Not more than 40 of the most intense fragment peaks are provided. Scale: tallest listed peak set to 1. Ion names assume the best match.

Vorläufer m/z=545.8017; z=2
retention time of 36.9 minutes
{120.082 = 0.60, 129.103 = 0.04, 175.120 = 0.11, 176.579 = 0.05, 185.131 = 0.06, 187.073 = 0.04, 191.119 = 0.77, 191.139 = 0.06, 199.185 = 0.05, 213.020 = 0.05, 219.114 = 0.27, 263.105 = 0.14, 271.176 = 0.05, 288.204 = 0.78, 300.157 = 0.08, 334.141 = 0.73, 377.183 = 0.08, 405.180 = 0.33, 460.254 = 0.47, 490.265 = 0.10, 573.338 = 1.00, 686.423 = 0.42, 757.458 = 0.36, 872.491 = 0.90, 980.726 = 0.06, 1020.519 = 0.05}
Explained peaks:
imm. F: 120.082
y1: 175.120
AI internal: 185.131
DA internal: 187.073
a2: 191.119
b2: 219.114
FD internal: 263.105
y2-NH3: 271.176
y2: 288.204
DAI internal: 300.157
b3: 334.141
a4: 377.183
b4: 405.180
y4: 460.254
y5: 573.338
y6: 686.423
y7: 757.458
y8: 872.491
Best hit: AFDAILGDLR
Confidence in the match: 0.99
Other possibilities: n/a
Modifications: none | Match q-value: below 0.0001 | Protein match: Phosphate uptake regulator PhoU (C3Y92_05230, A0A4P6HJB1) | Neutral mass: 1089.589 Da

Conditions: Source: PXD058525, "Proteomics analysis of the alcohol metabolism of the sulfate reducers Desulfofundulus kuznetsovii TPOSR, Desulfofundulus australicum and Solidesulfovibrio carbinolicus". The sample: material: cells; genotype: wild type; treatment: electron donor: methanol; dose: 20 mM; medium: sulfate basal medium with cobalt and vitamin B12; time: mid-exponential phase. The protein sample was treated with trypsin for digestion. For these measurements the instrument was Orbitrap Exploris 480 and fragmentation was done by HCD.